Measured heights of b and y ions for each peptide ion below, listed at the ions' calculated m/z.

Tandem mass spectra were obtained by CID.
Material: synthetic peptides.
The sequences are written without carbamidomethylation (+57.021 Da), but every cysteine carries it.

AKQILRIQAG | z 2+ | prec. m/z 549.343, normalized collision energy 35
200.14 | 18 b2
275.14 | 3 y3
328.20 | 17 b3
329.21 | 2 y6^2
388.22 | 5 y4
412.28 | 6 b7^2
441.28 | 34 b4
449.78 | 6 y8^2
476.31 | 34 b8^2
511.83 | 42 b9^2
513.82 | 27 y9^2
544.32 | 13 y5
554.37 | 2 b5
657.40 | 48 y6
710.47 | 19 b6
770.49 | 64 y7
823.55 | 21 b7
898.55 | 100 y8
951.61 | 2 b8

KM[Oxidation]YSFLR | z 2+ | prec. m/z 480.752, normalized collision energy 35
175.12 | 7 y1
276.14 | 5 b2
416.70 | 7 y6^2
435.27 | 7 y3
439.20 | 2 b3
522.30 | 14 y4
685.37 | 76 y5
786.39 | 7 b6
832.40 | 100 y6

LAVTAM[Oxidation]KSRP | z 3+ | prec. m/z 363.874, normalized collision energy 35
185.13 | 11 b2
353.19 | 1 y6^2
403.71 | 7 y7^2
453.25 | 100 y8^2
456.28 | 1 b5
488.77 | 38 y9^2

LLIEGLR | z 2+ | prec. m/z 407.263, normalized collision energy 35
175.12 | 1 y1
227.18 | 41 b2
294.18 | 7 y5^2
340.26 | 7 b3
345.22 | 10 y3
469.30 | 5 b4
474.27 | 20 y4
587.35 | 100 y5
639.41 | 1 b6
700.44 | 3 y6

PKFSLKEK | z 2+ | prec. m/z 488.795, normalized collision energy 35
147.11 | 2 y1
226.15 | 32 b2
276.16 | 5 y2
373.22 | 12 b3
404.25 | 5 y3
415.74 | 4 b7^2
440.27 | 21 y7^2
460.26 | 12 b4
517.33 | 5 y4
573.34 | 6 b5
604.37 | 20 y5
701.43 | 9 b6
751.43 | 100 y6
830.48 | 9 b7
879.53 | 6 y7

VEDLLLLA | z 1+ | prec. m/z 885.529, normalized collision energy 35
457.23 | 2 b4
542.39 | 2 y5
570.31 | 10 b5
683.40 | 49 b6
796.48 | 100 b7

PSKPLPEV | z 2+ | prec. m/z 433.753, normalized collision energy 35
185.09 | 15 b2
247.13 | 5 y2
310.69 | 7 b6^2
313.19 | 16 b3
341.71 | 13 y6^2
344.18 | 55 y3
375.21 | 100 b7^2
385.23 | 13 y7^2
410.24 | 25 b4
457.27 | 2 y4
523.32 | 31 b5
554.32 | 11 y5
620.38 | 7 b6
682.41 | 31 y6
749.42 | 18 b7
769.45 | 25 y7

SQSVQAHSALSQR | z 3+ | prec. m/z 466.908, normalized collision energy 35
216.10 | 10 b2
303.13 | 1 b3
390.21 | 1 y3
435.23 | 4 y8^2
448.71 | 1 b9^2
499.26 | 4 y9^2
503.29 | 1 y4
548.77 | 8 b11^2
574.33 | 1 y5
592.31 | 100 y11^2
601.29 | 1 b6
661.36 | 1 y6

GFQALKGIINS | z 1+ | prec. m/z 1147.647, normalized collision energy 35
333.16 | 2 b3
404.19 | 11 b4
446.26 | 1 y4
503.28 | 2 y5
517.28 | 32 b5
631.38 | 22 y6
645.37 | 9 b6
702.39 | 20 b7
744.46 | 10 y7
815.48 | 100 b8
928.56 | 85 b9
943.56 | 3 y9
1042.60 | 56 b10
1090.63 | 2 y10

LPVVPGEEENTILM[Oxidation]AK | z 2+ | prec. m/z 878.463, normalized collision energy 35
310.21 | 5 b3
365.19 | 1 y3
409.28 | 16 b4
478.27 | 3 y4
674.33 | 35 y12^2
692.40 | 3 y6
723.86 | 14 y13^2
806.44 | 2 y7
821.44 | 4 b8
935.49 | 2 y8
1064.53 | 4 y9
1193.57 | 1 y10
1250.59 | 4 y11
1278.66 | 2 b12
1347.65 | 100 y12
1391.74 | 1 b13
1446.71 | 6 y13
1545.78 | 2 y14